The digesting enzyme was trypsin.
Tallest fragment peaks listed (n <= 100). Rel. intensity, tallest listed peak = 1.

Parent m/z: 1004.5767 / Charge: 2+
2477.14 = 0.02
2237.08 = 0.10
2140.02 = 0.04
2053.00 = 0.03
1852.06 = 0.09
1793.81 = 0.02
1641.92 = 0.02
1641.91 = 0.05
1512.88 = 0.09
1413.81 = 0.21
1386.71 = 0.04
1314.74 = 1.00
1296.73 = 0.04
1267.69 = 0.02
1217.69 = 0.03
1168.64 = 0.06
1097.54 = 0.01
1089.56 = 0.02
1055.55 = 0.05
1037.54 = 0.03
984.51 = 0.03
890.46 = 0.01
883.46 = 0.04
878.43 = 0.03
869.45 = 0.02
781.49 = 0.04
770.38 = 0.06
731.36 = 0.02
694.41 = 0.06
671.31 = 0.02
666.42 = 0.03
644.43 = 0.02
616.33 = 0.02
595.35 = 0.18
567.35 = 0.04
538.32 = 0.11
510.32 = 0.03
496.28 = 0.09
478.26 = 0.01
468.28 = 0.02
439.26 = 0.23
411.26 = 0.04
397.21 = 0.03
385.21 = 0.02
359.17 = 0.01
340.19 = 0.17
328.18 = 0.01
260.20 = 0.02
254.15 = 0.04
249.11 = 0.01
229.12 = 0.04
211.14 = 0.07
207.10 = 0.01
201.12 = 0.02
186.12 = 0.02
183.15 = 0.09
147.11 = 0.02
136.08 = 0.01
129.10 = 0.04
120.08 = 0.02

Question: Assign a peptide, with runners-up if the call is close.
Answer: GVPIEVVPSSYVHVLTALK (very high)

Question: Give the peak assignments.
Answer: {"129.10": "a2", "136.08": "Imm-Y", "147.11": "y1", "201.12": "int(EV-CO)", "211.14": "int(PI)", "229.12": "int(EV)", "254.15": "b3", "260.20": "y2", "340.19": "int(PIE)", "439.26": "int(VPIE)", "468.28": "a5", "478.26": "b5-H2O", "496.28": "b5", "538.32": "int(PIEVV)", "567.35": "a6", "595.35": "b6", "644.43": "y6", "666.42": "a7", "671.31": "int(PSSYVH)", "694.41": "b7", "781.49": "y7", "1217.69": "y11", "1296.73": "y12-H2O", "1314.74": "y12", "1413.81": "y13", "1512.88": "y14", "1641.92": "y15", "1852.06": "y17"}

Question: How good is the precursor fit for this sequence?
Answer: m/z calculated: 1004.5775. Resulting error: -0.8 ppm.

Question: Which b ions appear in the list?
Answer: b3, b5, b6 and b7.